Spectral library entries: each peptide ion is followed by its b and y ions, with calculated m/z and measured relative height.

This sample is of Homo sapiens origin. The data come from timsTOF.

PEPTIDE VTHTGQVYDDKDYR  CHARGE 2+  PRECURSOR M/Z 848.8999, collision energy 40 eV
338.182, 61 (y2)
439.230, 60 (b4)
581.304, 100 (y4)
723.378, 51 (b7)
974.421, 43 (y7)
1359.618, 55 (y11)

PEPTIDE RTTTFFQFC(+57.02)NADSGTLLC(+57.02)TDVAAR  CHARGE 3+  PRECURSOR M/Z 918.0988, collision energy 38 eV
246.156, 60 (y2)
416.262, 32 (y4)
531.289, 54 (y5)
632.336, 19 (y6)
687.817, 97 (b11^2)
754.388, 53 (b6)
792.367, 49 (y7)
867.881, 52 (b15^2)
882.447, 100 (b7)
905.451, 45 (y8)
1029.515, 52 (b8)
1303.589, 9 (b10)
1378.663, 90 (y13)

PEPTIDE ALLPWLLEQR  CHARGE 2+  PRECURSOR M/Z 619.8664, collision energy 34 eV
298.213, 43 (b3)
303.178, 100 (y2)
395.265, 28 (b4)
432.220, 97 (y3)
545.304, 62 (y4)
581.345, 34 (b5)
658.388, 81 (y5)
844.468, 61 (y6)
941.520, 92 (y7)
1054.604, 14 (y8)

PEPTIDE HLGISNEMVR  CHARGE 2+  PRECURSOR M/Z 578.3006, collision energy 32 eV
308.172, 100 (b3)
648.313, 55 (y5)
735.345, 72 (y6)
751.373, 62 (b7)
848.429, 24 (y7)
882.414, 57 (b8)
905.451, 58 (y8)
1018.535, 51 (y9)

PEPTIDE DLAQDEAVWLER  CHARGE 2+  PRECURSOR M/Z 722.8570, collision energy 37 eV
229.118, 40 (b2)
300.155, 77 (b3)
417.246, 20 (y3)
543.241, 40 (b5)
603.325, 100 (y4)
672.284, 23 (b6)
702.393, 12 (y5)
743.321, 33 (b7)
773.430, 11 (y6)
842.389, 42 (b8)
902.473, 33 (y7)
1017.500, 60 (y8)
1145.559, 31 (y9)
1216.596, 25 (y10)

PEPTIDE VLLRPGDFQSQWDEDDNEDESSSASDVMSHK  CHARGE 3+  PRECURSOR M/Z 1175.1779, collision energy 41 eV
601.313, 52 (y5)
874.409, 53 (y8)
961.441, 40 (y9)
1048.473, 51 (y10)
1048.895, 100 (y19^2)
1072.980, 49 (b18^2)
1113.605, 52 (b10)
1264.547, 39 (y12)

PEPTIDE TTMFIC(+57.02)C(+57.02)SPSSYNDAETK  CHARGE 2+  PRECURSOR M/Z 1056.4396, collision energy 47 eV
448.240, 68 (y4)
481.212, 48 (b4)
594.296, 100 (b5)
677.310, 41 (y6)
914.357, 54 (b7)
1111.490, 34 (y10)
1198.522, 54 (y11)
1358.553, 53 (y12)

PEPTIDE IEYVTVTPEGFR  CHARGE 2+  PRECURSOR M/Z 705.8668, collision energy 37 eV
322.187, 52 (y2)
406.197, 92 (b3)
605.304, 61 (y5)
606.313, 33 (b5)
705.382, 36 (b6)
706.352, 100 (y6)
805.420, 44 (y7)
806.429, 67 (b7)
906.468, 38 (y8)
1005.536, 39 (y9)

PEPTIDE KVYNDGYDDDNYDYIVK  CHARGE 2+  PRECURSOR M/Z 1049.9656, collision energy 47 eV
359.265, 71 (y3)
505.277, 72 (b4)
522.329, 79 (y4)
620.304, 55 (b5)
637.356, 100 (y5)
840.389, 67 (b7)
1185.469, 47 (b10)

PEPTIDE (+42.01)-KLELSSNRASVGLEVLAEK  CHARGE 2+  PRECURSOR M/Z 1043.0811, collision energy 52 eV
347.193, 90 (y3)
413.239, 57 (b3)
460.277, 19 (y4)
688.388, 94 (y6)
801.472, 74 (y7)
858.493, 71 (y8)
970.532, 67 (b8)
1044.594, 100 (y10)
1115.631, 60 (y11)

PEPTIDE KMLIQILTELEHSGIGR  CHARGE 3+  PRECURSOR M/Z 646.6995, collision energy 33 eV
313.672, 63 (y6^2)
378.193, 100 (y7^2)
402.246, 62 (y4)
486.311, 29 (b4)
489.278, 48 (y5)
499.257, 60 (y9^2)
614.369, 56 (b5)
626.337, 43 (y6)
727.453, 100 (b6)
755.379, 57 (y7)
783.436, 22 (y14^2)
839.978, 63 (y15^2)
840.538, 44 (b7)
868.464, 46 (y8)
997.506, 37 (y9)
1098.554, 36 (y10)
1211.638, 24 (y11)
1324.722, 26 (y12)

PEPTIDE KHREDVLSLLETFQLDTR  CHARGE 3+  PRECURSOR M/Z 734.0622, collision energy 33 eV
276.167, 58 (y2)
439.746, 56 (b7^2)
483.262, 100 (b8^2)
504.278, 63 (y4)
539.804, 41 (b9^2)
632.336, 50 (y5)
660.867, 67 (b11^2)
661.851, 92 (y11^2)
711.391, 86 (b12^2)
779.405, 48 (y6)
878.484, 40 (b7)
880.452, 55 (y7)
1009.495, 66 (y8)
1122.579, 46 (y9)

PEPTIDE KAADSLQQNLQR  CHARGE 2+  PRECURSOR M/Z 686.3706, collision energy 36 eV
386.203, 88 (b4)
473.235, 70 (b5)
530.305, 68 (y4)
586.320, 76 (b6)
658.363, 100 (y5)
714.378, 94 (b7)
786.422, 82 (y6)
899.506, 65 (y7)
986.538, 75 (y8)
1069.564, 27 (b10)
1172.602, 63 (y10)
1243.639, 40 (y11)

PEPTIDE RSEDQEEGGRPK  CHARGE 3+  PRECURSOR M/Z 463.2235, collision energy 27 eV
244.166, 83 (y2)
257.658, 77 (y5^2)
386.701, 65 (y7^2)
457.288, 59 (y4)
488.210, 93 (b4)
514.310, 77 (y5)
572.753, 72 (b10^2)
616.269, 100 (b5)
616.281, 48 (y11^2)
643.352, 22 (y6)
745.311, 79 (b6)
772.395, 40 (y7)
900.453, 43 (y8)